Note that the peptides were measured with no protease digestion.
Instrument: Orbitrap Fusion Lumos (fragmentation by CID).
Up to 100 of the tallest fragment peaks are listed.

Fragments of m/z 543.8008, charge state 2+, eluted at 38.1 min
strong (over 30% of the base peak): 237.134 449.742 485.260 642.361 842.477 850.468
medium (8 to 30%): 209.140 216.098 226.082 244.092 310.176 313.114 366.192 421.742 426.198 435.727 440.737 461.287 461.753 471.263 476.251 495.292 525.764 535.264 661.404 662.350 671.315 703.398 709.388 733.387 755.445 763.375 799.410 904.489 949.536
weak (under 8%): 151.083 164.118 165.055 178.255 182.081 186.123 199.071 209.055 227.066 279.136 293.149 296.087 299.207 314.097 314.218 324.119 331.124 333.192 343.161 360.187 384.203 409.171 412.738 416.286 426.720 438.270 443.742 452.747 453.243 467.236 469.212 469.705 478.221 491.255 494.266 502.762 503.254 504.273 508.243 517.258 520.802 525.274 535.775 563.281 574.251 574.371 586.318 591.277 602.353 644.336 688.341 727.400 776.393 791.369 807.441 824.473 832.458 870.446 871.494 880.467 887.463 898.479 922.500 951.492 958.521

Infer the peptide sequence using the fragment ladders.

Precursor: m/z 543.8008; charge: 2+; neutral mass: 1085.587 Da.

y series | from C-terminus | start H2O + H+ (19.018):
y? 416.286: +397.268 = a gap, left open
y? 602.353: +186.067 = a gap that could be W, or A + D, or E + G
y? 703.398: +101.045 = T
y? 850.468: +147.070 = F
y? 949.536: +99.068 = V
Spacing between the final y ion and MH+: 137.06 = H

b ions read from the N-terminal end; the starting point is a proton (1.007):
b2 237.134: +236.127 = a gap that could be H + V
b3 384.203: +147.069 = F
b? 671.315: +287.112 = a gap that could be T + W
b? 799.410: +128.095 = K
b? 898.479: +99.069 = V
Difference between MH+ less water and the last b ion: 170.10 = a gap that could be A + V, or G + L/I

Combined: HVFT{186.067}KV{170.10}. These steps give only the mass of each gap.

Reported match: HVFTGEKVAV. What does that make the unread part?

GE weighs 186.064, for the gap of 186.067.
AV weighs 170.106, for the gap of 170.10.
Peptide mass: 1085.587 Da (calculated).

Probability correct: 99%
Peak assignments: 209.14 a2; 237.13 b2; 299.21 KVA internal; 366.19 b3-H2O; 384.20 b3; 416.29 y4; 440.74 b8-H2O^2+; 449.74 b8^2+; 467.24 b4-H2O; 476.25 b9-H2O^2+; 602.35 y6; 671.32 b6; 703.40 y7; 799.41 b7; 832.46 y8-H2O; 850.47 y8; 880.47 b8-H2O; 898.48 b8; 949.54 y9
Probable co-eluting peptide: NESLFGKKY, charge 2, m/z 543.28; its peaks: 182.08 y1; 244.09 b2; 310.18 y2; 331.12 b3; 438.27 y3; 495.29 y4; 591.28 b5; 642.36 y5; 755.45 y6; 776.39 b7; 842.48 y7; 904.49 b8